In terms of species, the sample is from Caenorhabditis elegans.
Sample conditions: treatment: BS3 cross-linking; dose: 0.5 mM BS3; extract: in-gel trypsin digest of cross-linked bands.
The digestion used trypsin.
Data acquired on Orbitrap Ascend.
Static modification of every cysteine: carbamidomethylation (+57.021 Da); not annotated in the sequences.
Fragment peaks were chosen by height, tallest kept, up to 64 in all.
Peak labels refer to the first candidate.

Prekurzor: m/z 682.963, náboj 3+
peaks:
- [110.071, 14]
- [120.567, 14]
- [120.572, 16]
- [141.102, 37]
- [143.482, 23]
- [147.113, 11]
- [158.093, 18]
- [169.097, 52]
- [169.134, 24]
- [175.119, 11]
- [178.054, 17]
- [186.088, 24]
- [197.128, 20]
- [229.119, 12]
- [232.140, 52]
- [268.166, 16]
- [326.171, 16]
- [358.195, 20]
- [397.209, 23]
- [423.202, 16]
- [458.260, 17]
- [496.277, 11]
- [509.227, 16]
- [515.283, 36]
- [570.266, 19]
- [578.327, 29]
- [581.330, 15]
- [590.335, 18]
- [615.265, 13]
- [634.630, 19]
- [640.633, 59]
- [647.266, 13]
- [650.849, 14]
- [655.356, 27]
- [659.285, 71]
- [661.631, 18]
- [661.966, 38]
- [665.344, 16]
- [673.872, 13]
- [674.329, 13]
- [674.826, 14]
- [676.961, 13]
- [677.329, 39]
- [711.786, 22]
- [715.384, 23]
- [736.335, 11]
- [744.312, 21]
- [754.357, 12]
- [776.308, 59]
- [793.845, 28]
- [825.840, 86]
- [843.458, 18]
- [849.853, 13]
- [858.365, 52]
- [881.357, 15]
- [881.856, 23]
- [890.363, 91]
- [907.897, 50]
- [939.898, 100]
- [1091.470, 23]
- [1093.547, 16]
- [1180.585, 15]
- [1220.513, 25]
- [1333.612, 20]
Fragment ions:
| m/z | ion |
|---|---|
| 175.119 | y_1 +R |
| 232.140 | y_2 +G |
| 423.202 | y_7 2+ |
| 509.227 | y_9 2+ +GD |
| 647.266 | y_11 2+ +M(+15.99)E |
| 711.786 | y_12 2+ +E |
| 776.308 | y_13 2+ +E |
| 825.840 | y_14 2+ +V |
| 890.363 | y_15 2+ +E |
| 939.898 | y_16 2+ +V |
| 659.285 | y_17 3+ +P |
| 169.097 | b_2 +AP |
| 268.166 | b_3 +V |
| 397.209 | b_4 +E |
| 496.277 | b_5 +V |
| 754.357 | b_7 +EE |
| 793.845 | b_14 2+ |
| 158.093 | y_1-NH3 |
| 615.265 | y_11-CH4SO 2+ |
| 744.312 | y_13-CH4SO 2+ |
| 858.365 | y_15-CH4SO 2+ |
| 881.357 | y_15-H2O 2+ |
| 881.856 | y_15-NH3 2+ |
| 907.897 | y_16-CH4SO 2+ |
| 141.102 | a_2 |
| 661.631 | p-CH4SO 3+ |
| 676.961 | p-H2O 3+ |
| 169.134 | int(PV-CO) |
| 197.128 | int(PV) |
| 229.119 | int(VE) |
| 326.171 | int(PVE) |
| 661.966 | p-CH4SO 3+ isotope |
Top hit: APVEVEEM(+15.99)EGDNNRNDGR (confidence 99%)
Modifications: oxidation on M8
Chemical formula: C79H127N27O35S
Bonds covered: 12 of 17
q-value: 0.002
Cleavage: one end was not made by the enzyme